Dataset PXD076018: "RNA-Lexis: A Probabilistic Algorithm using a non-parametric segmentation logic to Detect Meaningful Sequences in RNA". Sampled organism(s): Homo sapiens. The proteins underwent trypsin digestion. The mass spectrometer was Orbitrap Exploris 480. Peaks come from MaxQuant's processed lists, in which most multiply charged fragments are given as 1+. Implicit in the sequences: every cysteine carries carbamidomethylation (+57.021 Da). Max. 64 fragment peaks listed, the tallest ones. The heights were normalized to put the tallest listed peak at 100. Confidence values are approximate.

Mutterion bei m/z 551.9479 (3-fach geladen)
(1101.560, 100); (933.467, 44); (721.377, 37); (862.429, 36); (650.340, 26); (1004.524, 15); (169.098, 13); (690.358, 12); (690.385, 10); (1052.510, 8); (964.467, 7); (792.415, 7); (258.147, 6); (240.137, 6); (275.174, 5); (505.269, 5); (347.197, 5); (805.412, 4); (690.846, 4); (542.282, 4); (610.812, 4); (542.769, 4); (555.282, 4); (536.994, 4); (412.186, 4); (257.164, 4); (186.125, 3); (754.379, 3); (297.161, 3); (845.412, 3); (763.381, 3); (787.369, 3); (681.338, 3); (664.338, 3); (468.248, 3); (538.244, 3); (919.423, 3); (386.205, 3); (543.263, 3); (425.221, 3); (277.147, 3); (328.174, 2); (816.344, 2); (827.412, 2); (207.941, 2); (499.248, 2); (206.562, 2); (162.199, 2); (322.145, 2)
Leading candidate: GGGRPGAPAAGDGKTEQK
Confidence: 99%
Monoisotopic mass: 1652.8230 Da; Source protein: Heterogeneous nuclear ribonucleoprotein U (HNRNPU, Q00839); Position in protein: 221-238; Taxon: Homo sapiens; Specificity: one end was not made by the enzyme; Stretches of unproven order: G1-R4, P5-A7, G13-K14, T15-E16
Peak assignments: y2 at 275.174, y4 at 505.269, y6 at 690.385, y7 at 805.412, y8 at 862.429, y9 at 933.467, y11 at 1101.560, b4 at 328.174, b7(2+) at 277.147, b8 at 650.340, b9 at 721.377, b10 at 792.415, b12 at 964.467, b17(2+) at 754.379, y2-H2O at 257.164, y2-NH3 at 258.147, y3-H2O at 386.205, y8-NH3 at 845.412, y11-H2O(2+) at 542.282, y11-NH3(2+) at 542.769, b16-H2O(2+) at 681.338, internal-AP at 169.098, internal-GK at 186.125, internal-APA at 240.137, internal-PAAGD at 412.186